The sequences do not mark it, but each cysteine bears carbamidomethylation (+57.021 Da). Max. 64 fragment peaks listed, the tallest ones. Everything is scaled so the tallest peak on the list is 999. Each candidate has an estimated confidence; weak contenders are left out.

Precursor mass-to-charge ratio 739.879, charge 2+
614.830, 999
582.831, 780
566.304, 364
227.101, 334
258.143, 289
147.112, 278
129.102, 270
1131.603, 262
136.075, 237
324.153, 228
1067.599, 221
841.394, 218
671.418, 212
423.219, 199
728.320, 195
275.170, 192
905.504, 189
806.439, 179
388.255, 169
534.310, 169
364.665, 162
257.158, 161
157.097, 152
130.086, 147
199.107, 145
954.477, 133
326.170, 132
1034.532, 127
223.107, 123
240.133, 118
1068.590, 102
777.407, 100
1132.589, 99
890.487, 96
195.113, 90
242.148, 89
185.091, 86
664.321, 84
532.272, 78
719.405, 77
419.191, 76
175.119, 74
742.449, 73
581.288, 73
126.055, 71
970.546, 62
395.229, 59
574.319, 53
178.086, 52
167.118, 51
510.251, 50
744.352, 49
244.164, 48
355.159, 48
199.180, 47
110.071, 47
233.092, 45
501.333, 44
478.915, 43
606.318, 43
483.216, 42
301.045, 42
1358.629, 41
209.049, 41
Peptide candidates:
  YSPPEVSAM[Oxidation]ILQK	99%
Explained intensity: 62% | Cleavages seen: 9 of 12 | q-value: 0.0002 | Protein match: Chaperone protein DnaK (dnaK, A0A0K2GDF1) | Organism: Nitrospira moscoviensis | Residues the ladder does not order: Y1-S2, P4-E5, A8-M9
Peaks accounted for: 614.830 y11++, 582.831 y11-CH4SO++, 566.304 y10++, 258.143 y2-NH3, 147.112 y1, 129.102 y1-H2O, 1131.603 y10, 136.075 immonium Y, 324.153 internal PPE, 1067.599 y10-CH4SO, 423.219 internal PPEV, 275.170 y2, 905.504 y8, 806.439 y7, 388.255 y3, 257.158 y2-H2O, 130.086 y1-NH3, 326.170 internal PEV, 223.107 a2, 719.405 y6, 419.191 internal SAM[Oxidation]I, 581.288 internal PPEVSA, 970.546 y9-CH4SO, 510.251 internal PPEVS, 233.092 b2-H2O, 501.333 y4, 606.318 y11-NH3++

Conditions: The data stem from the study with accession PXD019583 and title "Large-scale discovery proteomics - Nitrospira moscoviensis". Sample organism: Nitrospira moscoviensis. Recorded for this sample: run type: fraction series; strain: M-1; genome: NZ_CP011801.1; material: cells; medium: NOB mineral salts medium with nitrite; setting: membrane bioreactor, steady state; extract: soluble protein fraction, high pH reversed-phase fractionated; fraction: high pH fraction 5. enzyme=trypsin. Mass spectrometer used: Q Exactive.